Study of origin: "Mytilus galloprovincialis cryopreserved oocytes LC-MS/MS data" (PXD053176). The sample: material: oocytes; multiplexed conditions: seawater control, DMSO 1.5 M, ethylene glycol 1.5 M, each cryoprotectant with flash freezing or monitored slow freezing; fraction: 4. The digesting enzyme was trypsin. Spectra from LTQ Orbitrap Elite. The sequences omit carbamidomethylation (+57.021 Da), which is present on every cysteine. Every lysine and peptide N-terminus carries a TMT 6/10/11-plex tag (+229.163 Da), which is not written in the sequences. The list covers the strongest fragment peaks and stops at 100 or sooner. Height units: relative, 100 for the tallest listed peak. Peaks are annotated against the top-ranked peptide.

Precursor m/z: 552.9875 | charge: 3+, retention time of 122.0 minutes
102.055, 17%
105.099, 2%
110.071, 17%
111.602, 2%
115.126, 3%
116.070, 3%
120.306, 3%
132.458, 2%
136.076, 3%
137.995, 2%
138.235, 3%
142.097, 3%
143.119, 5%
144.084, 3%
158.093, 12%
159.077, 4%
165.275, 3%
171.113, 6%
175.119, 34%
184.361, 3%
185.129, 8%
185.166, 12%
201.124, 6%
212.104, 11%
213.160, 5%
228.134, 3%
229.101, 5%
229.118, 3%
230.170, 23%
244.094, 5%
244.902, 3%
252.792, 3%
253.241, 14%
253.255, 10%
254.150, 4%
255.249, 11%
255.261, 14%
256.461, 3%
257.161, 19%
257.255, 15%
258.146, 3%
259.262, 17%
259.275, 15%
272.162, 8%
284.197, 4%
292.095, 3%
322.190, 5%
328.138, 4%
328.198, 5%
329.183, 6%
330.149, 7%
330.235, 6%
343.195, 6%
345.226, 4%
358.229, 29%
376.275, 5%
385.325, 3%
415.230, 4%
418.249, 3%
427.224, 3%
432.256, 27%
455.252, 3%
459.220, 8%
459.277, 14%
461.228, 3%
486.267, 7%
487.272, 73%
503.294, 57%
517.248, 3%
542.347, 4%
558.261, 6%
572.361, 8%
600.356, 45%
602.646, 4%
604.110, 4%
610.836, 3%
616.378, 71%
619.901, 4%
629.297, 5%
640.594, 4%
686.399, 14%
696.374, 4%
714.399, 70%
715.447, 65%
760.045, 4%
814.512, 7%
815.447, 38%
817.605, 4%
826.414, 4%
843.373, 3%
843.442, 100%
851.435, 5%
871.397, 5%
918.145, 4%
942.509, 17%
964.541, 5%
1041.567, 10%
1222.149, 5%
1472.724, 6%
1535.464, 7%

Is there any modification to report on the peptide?
No, none.

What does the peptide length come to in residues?
13 residues in total.

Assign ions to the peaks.
102.06	imm(E)
143.12	int. AV-CO
158.09	y(1)-NH3
159.08	int. AS
171.11	int. AV
175.12	y(1)
185.13	int. IA
185.17	int. VI-CO
201.12	int. EV-CO
213.16	int. VI
228.13	int. LN
229.12	int. EV
230.17	intact tag
244.09	int. NE
254.15	int. IAS-H2O
257.16	y(2)-NH3
258.15	int. SAV
272.16	int. IAS
284.20	int. VIA
328.20	y(3)-NH3
329.18	int. ASAV
330.24	a(1)
343.20	int. IASA
345.23	y(3)
358.23	b(1)
415.23	y(4)-NH3
432.26	y(4)
459.28	a(2)
486.27	y(5)-NH3
487.27	b(2)
503.29	y(5)
572.36	a(3)
600.36	b(3)
616.38	y(6)
686.40	a(4)
714.40	b(4)
715.45	y(7)
814.51	y(8)
815.45	a(5)
826.41	b(5)-NH3
843.44	b(5)
942.51	b(6)

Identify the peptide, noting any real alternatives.
#1 QELNEVVIASAVR - 99%

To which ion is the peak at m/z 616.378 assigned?
It is y(6) at m/z 616.378: the last 6 residues (IASAVR), charge 1+.

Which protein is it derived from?
acetyl-CoA C-acetyltransferase (MGAL_10B000236, A0A8B6D2J5), residues 24 to 36; number of other genes with the same peptide: 2.

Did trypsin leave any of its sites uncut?
No missed sites.

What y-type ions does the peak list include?
y1, y3, y4, y5, y6, y7 and y8.